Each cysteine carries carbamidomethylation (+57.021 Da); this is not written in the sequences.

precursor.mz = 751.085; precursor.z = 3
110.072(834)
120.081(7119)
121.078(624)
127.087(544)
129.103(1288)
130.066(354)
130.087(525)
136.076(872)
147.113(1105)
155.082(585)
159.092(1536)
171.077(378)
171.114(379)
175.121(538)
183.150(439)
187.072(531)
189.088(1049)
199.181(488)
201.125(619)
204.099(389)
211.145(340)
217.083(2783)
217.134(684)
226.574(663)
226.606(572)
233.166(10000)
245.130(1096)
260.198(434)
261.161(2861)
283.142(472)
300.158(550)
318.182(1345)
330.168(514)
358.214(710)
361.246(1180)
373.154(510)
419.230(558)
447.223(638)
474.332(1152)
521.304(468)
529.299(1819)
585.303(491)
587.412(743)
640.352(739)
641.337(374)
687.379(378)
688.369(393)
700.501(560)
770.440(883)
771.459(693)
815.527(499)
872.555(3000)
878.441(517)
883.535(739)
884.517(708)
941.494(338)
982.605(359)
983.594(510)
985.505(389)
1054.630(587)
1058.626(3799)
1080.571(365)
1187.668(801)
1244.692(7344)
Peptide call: SELPFLPANTQAVILQPLGDK [0.90]
Modified residues: none; Elemental formula: C103H167N25O31; Calculated monoisotopic mass: 2250.2260 Da; Share of listed intensity explained: 27%; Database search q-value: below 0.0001; Observed mass: 2250.233 Da
Peak assignments: 120.081 = imm(F), 217.083 = b2, 529.299 = y5, 129.103 = y1-H2O, 147.113 = y1, 189.088 = a2, 770.440 = y7, 883.535 = y8, 640.352 = internal PFLPAN, 358.214 = internal LPF, 130.087 = y1-NH3, 330.168 = b3, 283.142 = internal PAN, 687.379 = b6, 982.605 = y9

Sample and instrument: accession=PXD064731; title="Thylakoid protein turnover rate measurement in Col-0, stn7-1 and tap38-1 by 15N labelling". Sample origin: Arabidopsis thaliana. Conditions of this sample: strain: Col-0; genotype: wild type; treatment: 15N metabolic labelling. Proteolysis: trypsin. Note that the data were acquired on Orbitrap Exploris 240 with HCD fragmentation.